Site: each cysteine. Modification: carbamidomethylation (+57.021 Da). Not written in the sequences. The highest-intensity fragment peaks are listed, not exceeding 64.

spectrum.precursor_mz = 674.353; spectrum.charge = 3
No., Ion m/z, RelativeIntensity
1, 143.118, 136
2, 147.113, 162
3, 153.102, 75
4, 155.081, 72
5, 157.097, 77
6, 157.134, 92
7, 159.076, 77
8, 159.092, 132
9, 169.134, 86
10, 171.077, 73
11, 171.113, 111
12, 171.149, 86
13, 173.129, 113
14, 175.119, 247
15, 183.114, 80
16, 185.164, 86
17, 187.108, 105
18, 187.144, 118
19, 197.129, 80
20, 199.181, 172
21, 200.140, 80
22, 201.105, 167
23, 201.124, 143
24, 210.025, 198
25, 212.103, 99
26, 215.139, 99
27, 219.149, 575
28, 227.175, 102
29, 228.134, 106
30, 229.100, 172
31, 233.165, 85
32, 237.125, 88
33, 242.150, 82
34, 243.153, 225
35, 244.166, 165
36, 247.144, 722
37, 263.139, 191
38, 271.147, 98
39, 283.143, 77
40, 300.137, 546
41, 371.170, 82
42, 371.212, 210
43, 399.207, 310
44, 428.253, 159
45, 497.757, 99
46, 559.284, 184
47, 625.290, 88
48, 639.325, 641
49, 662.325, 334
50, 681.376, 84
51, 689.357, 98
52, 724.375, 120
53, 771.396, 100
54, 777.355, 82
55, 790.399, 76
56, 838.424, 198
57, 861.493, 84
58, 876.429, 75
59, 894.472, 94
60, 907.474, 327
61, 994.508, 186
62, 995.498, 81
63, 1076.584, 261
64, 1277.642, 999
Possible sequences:
  VFVPMAVPWSPEHQLQR (prob. 99%)
Modifications: none; Molecular formula: C94H141N25O23S; Protein: Amine oxidase [copper-containing] 3 (AOC3, Q16853); Location: 545-561; Measured neutral mass: 2020.037 Da; Order taken from the database: V1-F2, P4-M5, A6-V7, P8-W9, P11-E12, H13-Q16
Annotated peaks: Imm-W = 159.092; y1 = 175.119; a2 = 219.149; b2 = 247.144; int PMA = 300.137; int PWS = 371.170; int VPMA = 399.207; y8²⁺ = 497.757; y14³⁺ = 559.284; y10²⁺ = 639.325; y5 = 681.376; y12²⁺ = 724.375; y14²⁺ = 838.424; y7 = 907.474; y8 = 994.508; y10 = 1277.642

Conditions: The biological source of the sample is Homo sapiens. Sample details: material: lung tissue; clinical group: adjacent non-malignant lung tissue; method: nanoLC-MS/MS, Q Exactive Plus, data-dependent, label-free. The peptide ions were fragmented by HCD.